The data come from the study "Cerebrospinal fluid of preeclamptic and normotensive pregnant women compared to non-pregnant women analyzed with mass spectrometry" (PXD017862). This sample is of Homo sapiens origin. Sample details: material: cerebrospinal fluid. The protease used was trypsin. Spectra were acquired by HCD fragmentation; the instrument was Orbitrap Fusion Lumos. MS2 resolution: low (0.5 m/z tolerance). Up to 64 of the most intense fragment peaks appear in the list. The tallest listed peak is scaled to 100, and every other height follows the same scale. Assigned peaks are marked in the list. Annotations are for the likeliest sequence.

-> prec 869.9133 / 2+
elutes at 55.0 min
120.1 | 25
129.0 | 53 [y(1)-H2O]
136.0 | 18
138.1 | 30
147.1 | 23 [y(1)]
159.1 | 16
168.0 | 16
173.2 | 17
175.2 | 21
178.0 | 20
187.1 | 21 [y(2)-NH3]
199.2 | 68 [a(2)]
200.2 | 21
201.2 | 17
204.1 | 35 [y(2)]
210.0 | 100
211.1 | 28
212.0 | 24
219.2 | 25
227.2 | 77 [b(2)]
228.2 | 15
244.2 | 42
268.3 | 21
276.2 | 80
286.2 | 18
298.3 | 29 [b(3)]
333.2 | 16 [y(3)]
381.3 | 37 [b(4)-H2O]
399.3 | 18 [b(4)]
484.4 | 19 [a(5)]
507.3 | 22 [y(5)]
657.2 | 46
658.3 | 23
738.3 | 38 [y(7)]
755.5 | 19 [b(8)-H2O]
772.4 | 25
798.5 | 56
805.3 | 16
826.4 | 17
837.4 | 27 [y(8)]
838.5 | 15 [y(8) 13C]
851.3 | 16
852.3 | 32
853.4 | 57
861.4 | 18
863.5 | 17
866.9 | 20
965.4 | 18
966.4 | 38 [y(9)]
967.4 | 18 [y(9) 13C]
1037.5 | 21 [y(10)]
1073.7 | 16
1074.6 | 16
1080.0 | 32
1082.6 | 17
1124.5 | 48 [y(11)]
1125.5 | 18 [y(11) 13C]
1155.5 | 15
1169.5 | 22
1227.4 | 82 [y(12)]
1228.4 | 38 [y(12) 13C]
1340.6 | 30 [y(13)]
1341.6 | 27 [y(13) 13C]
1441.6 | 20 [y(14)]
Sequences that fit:
1. LLATLCSAEVCQCAEGK (0.99)
Formula: C71H123N19O25S3 | Calculated monoisotopic mass: 1737.8100 Da | Precursor error: +1.2 ppm | Explained intensity: 45% | Bonds covered: 13 of 16 | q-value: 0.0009 | Neutral mass: 1737.812 Da